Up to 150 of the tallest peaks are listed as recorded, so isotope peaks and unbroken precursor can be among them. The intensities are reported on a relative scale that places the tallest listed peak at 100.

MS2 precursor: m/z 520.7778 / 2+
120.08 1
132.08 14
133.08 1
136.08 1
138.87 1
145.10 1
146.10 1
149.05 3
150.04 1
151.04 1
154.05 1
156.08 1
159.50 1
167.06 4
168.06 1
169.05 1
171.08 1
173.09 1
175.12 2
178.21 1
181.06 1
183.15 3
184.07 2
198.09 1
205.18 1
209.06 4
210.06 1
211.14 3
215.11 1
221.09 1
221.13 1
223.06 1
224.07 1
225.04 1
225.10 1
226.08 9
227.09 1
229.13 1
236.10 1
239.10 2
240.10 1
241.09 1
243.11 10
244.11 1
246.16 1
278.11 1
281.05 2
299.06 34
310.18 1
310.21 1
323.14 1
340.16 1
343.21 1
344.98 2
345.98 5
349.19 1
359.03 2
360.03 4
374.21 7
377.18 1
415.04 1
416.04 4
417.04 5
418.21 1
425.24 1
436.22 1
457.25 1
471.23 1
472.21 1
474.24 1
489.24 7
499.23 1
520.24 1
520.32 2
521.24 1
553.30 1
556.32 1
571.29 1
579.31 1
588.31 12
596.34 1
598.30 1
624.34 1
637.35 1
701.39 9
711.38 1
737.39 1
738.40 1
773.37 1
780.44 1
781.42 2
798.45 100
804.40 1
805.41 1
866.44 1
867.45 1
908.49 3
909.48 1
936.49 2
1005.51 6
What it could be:
1. NQPLVDQAR, 0.99
Mass error: -0.0 ppm | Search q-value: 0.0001 | Protein's organism: Trichoplusia ni
Ion assignments: 175.12 y1; 183.15 internal PL-CO; 211.14 internal PL; 215.11 a2; 225.10 b2-H2O; 226.08 b2-NH3; 227.09 b2-NH3 iso1; 229.13 y2-NH3; 243.11 b2; 244.11 b2 iso1; 246.16 y2; 310.21 internal PLV; 323.14 b3-NH3; 340.16 b3; 374.21 y3; 425.24 internal PLVD; 436.22 b4-NH3; 471.23 y4-H2O; 472.21 y4-NH3; 489.24 y4; 571.29 y5-NH3; 588.31 y5; 701.39 y6; 780.44 y7-H2O; 781.42 y7-NH3; 798.45 y7; 866.44 b8; 908.49 y8-H2O; 909.48 y8-NH3

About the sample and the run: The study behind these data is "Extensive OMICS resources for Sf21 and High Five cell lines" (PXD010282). Species listed for the study: Spodoptera frugiperda and Trichoplusia ni. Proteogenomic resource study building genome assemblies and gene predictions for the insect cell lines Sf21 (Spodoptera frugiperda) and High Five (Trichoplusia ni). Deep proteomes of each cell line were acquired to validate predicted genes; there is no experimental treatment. Sample details: strain: High Five; material: cells; extract: tryptic peptides, high pH reversed-phase prefractionated; method: MaxQuant Andromeda peak list, HCD FTMS. Proteins were digested with trypsin. Fragments with a clear isotope pattern were recalculated as singly charged ions.